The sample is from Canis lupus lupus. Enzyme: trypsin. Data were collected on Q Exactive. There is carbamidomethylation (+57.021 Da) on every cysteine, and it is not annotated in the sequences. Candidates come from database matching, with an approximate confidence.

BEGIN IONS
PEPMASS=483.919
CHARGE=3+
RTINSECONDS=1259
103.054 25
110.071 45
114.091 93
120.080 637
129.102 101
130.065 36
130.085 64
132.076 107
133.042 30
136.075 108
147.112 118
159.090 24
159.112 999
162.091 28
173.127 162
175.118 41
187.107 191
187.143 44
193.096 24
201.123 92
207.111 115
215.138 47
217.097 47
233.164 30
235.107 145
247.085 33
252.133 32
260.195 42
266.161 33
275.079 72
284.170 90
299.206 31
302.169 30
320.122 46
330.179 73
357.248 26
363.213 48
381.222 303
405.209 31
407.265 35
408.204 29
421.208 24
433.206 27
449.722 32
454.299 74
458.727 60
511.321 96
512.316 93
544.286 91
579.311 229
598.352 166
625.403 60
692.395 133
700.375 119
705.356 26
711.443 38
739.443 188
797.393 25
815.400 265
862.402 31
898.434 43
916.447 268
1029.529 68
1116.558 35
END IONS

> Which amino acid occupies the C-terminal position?
Lysine, symbol K.

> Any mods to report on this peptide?
Yes, specifically deamidation on N7.

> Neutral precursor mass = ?
Multiplying (m/z − 1.00728) by 3 gives a neutral mass of 1448.735 Da.

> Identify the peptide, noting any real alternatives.
1) SVFSLTN[+0.9840]GVYPHK, probability 99%

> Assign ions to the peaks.
y_1	147.112
y_2	284.170
y_3	381.222
y_4	544.286
y_6	700.375
y_7	815.400
y_7++	408.204
y_8	916.447
y_8++	458.727
y_9	1029.529
y_10	1116.558
b_2	187.107
b_4	421.208
y_1-H2O	129.102
y_1-NH3	130.085
y_2-H2O	266.161
y_3-H2O	363.213
y_8-H2O	898.434
y_8-H2O++	449.722
a_2	159.112
int SL-CO	173.127
int LT-CO	187.143
int SL	201.123
int FS-CO	207.111
int LT	215.138
int FS-H2O	217.097
int FS	235.107
int SLT	302.169
immonium H	110.071
immonium F	120.080
immonium Y	136.075

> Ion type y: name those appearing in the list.
y1, y2, y3, y4, y6, y7, y8, y9 and y10.

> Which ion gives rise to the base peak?
What appears at m/z 159.112 is a_2, namely the first 2 residues (SV), charge 1+, minus CO.

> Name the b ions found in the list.
b2 and b4.